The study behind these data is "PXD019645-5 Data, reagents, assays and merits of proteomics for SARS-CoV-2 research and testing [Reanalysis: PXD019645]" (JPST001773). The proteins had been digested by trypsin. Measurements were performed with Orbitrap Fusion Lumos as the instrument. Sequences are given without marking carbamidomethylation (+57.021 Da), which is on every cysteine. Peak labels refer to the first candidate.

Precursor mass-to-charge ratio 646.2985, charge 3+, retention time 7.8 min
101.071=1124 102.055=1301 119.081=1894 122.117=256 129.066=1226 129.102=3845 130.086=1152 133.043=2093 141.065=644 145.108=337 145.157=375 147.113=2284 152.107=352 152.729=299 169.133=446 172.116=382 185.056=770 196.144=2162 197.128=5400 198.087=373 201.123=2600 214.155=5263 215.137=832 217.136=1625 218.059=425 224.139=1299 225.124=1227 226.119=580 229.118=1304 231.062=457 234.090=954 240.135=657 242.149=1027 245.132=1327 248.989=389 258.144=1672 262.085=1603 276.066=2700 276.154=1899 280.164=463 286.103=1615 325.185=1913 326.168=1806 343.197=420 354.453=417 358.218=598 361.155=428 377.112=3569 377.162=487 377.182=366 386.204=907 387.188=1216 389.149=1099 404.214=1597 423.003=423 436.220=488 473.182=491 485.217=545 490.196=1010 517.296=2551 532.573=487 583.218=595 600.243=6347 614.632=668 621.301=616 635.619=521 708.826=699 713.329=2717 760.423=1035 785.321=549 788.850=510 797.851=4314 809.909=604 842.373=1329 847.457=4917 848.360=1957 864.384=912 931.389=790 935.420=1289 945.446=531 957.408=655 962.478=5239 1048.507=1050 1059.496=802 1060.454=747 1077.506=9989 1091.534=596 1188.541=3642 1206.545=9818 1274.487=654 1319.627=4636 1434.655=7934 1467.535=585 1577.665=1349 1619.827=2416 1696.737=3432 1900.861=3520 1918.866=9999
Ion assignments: 147.113 y1, 276.154 y2, 404.214 y3, 517.296 y4, 760.423 y6, 847.457 y7, 962.478 y8, 1077.506 y9, 1206.545 y10, 1319.627 y11, 1434.655 y12, 797.851 y13++, 848.360 y14++, 242.149 b2, 343.197 b3, 129.102 y1-H2O, 130.086 y1-NH3, 258.144 y2-H2O, 386.204 y3-H2O, 387.188 y3-NH3, 945.446 y8-NH3, 1059.496 y9-H2O, 1188.541 y10-H2O, 708.826 y12-H2O++, 1577.665 y13-NH3, 788.850 y13-H2O++, 224.139 b2-H2O, 225.124 b2-NH3, 325.185 b3-H2O, 326.168 b3-NH3, 485.217 b4-H2O, 600.243 b5-H2O, 713.329 b6-H2O, 842.373 b7-H2O, 957.408 b8-H2O, 1274.487 b11-H2O, 101.071 a1, 214.155 a2, 197.128 internal LT-H2O, 201.123 internal DL-CO, 215.137 internal LT, 229.118 internal DL, 231.062 internal DD, 234.090 internal TC-CO, 262.085 internal TC, 276.066 internal CD, 377.112 internal TCD, 389.149 internal CDL, 490.196 internal LTCD, 102.055 imm(E), 133.043 imm(C(cam))
Peptide call: QLTCDLEDDSDKLQEK (very strong, 99%)
Theoretical neutral mass: 1935.8732 Da | Precursor mass error: +0.3 ppm | Matched intensity: 72% | Neutral mass: 1935.874 Da | Order not shown by the fragments: Q1-L2, D11-K12